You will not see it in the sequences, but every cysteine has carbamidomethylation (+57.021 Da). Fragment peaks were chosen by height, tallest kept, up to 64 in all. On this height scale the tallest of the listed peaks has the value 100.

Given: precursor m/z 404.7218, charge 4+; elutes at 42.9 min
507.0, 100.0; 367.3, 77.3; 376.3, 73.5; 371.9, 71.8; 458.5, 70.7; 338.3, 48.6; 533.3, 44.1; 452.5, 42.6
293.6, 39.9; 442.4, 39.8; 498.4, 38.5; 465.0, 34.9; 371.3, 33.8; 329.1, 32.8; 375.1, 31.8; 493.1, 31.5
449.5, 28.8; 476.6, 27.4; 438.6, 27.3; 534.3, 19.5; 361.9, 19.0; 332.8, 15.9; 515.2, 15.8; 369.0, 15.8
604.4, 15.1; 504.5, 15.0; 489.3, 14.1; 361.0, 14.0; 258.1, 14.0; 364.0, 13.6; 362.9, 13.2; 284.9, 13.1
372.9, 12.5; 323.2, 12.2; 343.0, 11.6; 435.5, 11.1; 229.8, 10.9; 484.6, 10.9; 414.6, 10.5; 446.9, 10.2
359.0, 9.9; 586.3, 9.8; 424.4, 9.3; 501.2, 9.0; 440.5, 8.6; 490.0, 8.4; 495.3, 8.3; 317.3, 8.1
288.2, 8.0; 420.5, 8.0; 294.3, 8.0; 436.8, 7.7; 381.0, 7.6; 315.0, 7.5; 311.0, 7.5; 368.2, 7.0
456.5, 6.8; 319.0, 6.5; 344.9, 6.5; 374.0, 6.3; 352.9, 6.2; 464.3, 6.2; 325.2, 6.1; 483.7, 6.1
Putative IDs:
- DKNTRIFHAGTSIR (prob. 99%)
Calculated monoisotopic mass: 1614.8590 Da | Intensity explained: 26% | Source protein: Bifunctional purine biosynthetic protein ADE1 (ade1, P20772) | Organism: Schizosaccharomyces pombe | Residues the ladder does not order: D1-K2, N3-F7, G10-T11, I13-R14
Fragment matches:
288.2  y2
371.3  y7²⁺
375.1  y3
438.6  b7²⁺
458.5  y12³⁺
501.2  y9²⁺ or y13³⁺
507.0  b8²⁺
533.3  y5
534.3  y5 13C
604.4  y6

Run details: The sample originates from Schizosaccharomyces pombe OY26. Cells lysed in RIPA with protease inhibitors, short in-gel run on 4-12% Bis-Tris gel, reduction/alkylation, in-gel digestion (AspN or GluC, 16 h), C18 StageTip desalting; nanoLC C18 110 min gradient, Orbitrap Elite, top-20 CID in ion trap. Experimental condition: strain: oy26; material: whole cell lysate; extract: in-gel digest with AspN. Protease used: Asp-N. Recorded with CID fragmentation (instrument: LTQ Orbitrap Elite). Fragments were measured at unit resolution, so match them within 0.5 m/z.